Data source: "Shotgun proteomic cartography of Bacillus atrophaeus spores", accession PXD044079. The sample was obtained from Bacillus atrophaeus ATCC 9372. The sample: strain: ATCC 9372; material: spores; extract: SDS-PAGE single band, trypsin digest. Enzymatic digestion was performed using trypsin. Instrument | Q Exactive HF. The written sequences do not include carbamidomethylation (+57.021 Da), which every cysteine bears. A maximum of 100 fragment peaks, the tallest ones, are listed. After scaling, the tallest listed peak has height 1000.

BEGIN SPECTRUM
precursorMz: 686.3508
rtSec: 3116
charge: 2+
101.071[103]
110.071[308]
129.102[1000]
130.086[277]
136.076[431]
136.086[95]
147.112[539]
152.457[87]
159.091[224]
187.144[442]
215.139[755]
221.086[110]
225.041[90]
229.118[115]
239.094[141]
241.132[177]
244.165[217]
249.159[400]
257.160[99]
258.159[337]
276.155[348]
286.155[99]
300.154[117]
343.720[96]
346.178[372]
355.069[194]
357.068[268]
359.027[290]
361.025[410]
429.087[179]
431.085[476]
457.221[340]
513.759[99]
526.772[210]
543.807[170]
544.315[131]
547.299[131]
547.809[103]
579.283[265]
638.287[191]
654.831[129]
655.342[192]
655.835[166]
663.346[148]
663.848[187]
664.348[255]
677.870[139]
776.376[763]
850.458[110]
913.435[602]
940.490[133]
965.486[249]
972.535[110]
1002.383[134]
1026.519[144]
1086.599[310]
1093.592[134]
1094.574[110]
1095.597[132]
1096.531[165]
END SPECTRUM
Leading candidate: TLMIHGGITGDEK
Estimated probability: 0.99
Runners-up: none
Modified residues: none; Elemental formula: C58H98N16O20S; Monoisotopic mass: 1370.6864 Da; Bond coverage: 6 of 12; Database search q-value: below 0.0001; Measured neutral mass: 1370.687 Da; Order taken from the database: T1-L2, G6-D11
Interpreted peaks: y1 147.11, y2 276.16, y8 776.38, y9 913.44, y9(2+) 457.22, y10 1026.52, y10(2+) 513.76, y11(2+) 579.28, b2 215.14, b3 346.18, b11 1096.53, y1-H2O 129.10, y1-NH3 130.09, a2 187.14, imm H 110.07